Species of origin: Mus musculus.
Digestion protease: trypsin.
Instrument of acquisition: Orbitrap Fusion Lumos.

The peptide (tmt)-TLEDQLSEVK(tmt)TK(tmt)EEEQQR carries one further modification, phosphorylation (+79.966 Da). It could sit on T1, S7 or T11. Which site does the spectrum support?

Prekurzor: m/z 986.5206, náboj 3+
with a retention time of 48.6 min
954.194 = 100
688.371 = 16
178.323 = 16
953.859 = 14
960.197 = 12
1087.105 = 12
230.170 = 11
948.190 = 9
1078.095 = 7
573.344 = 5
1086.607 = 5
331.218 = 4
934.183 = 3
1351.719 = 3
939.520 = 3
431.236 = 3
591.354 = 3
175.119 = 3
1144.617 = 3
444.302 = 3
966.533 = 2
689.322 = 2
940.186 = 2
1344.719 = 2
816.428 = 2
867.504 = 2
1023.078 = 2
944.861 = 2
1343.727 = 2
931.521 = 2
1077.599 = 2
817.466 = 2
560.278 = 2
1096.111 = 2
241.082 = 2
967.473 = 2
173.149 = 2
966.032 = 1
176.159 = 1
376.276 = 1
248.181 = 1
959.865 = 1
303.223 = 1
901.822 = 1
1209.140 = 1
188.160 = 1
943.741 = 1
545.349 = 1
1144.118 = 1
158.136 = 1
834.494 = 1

The site turns out to be S7: (tmt)-TLEDQLS(ph)EVK(tmt)TK(tmt)EEEQQR. The site that agrees with y9²⁺ at 817.466 and y11²⁺ at 931.521 is S7 and not T11. The signal assigned to b1 at 331.218, b3 at 573.344 and b4 at 688.371 is compatible with S7 and not with T1.

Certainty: very high, 98%
Peaks accounted for: y1 at 175.12; tag ion at 230.17; a1 at 303.22; b1 at 331.22; y3 at 431.24; b2 at 444.30; a3 at 545.35; y4 at 560.28; b3 at 573.34; b4 at 688.37; y5 at 689.32; b5 at 816.43; y9²⁺ at 817.47; y11²⁺ at 931.52; precursor-H3PO4³⁺ at 953.86; y12-H3PO4²⁺ at 966.03; y12-H3PO4²⁺ 13C at 966.53; y14-H3PO4²⁺ at 1086.61; y14-H3PO4²⁺ 13C at 1087.11; y15-H3PO4²⁺ at 1144.12; y15-H3PO4²⁺ 13C at 1144.62